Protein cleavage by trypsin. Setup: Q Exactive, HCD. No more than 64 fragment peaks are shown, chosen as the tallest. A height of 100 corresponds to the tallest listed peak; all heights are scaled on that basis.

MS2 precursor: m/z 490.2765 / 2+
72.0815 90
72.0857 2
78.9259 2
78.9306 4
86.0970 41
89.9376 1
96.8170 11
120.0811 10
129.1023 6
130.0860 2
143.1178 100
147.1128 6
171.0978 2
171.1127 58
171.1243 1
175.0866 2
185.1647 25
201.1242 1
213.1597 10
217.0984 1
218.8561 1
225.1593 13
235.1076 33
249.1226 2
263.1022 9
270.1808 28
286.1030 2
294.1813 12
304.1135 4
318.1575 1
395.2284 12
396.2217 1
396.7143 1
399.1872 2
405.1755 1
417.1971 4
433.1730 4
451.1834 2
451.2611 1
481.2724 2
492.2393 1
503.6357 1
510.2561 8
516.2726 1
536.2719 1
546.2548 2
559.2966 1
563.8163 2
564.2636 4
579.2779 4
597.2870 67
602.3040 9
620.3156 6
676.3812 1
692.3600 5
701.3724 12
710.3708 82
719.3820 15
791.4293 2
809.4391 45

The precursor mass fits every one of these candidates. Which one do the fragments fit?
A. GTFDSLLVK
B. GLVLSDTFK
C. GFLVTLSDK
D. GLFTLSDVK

Which one? B, GLVLSDTFK.

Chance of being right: 0.99
What each peak is:
| m/z | ion |
|---|---|
| 72.08 | immonium V |
| 86.10 | immonium L/I |
| 120.08 | immonium F |
| 129.10 | y1-H2O |
| 130.09 | y1-NH3 |
| 143.12 | a2 |
| 147.11 | y1 |
| 171.11 | b2 |
| 185.16 | int. LV-CO |
| 201.12 | int. LS |
| 213.16 | int. LV |
| 249.12 | int. TF |
| 270.18 | b3 |
| 286.10 | int. SDT-H2O |
| 294.18 | y2 |
| 304.11 | int. SDT |
| 395.23 | y3 |
| 396.22 | y7-H2O++ |
| 396.71 | y7-NH3++ |
| 417.20 | int. LSDT |
| 451.18 | int. SDTF |
| 481.27 | prec-H2O++ |
| 492.24 | y4-H2O |
| 510.26 | y4 |
| 579.28 | y5-H2O |
| 597.29 | y5 |
| 692.36 | y6-H2O |
| 710.37 | y6 |
| 791.43 | y7-H2O |
| 809.44 | y7 |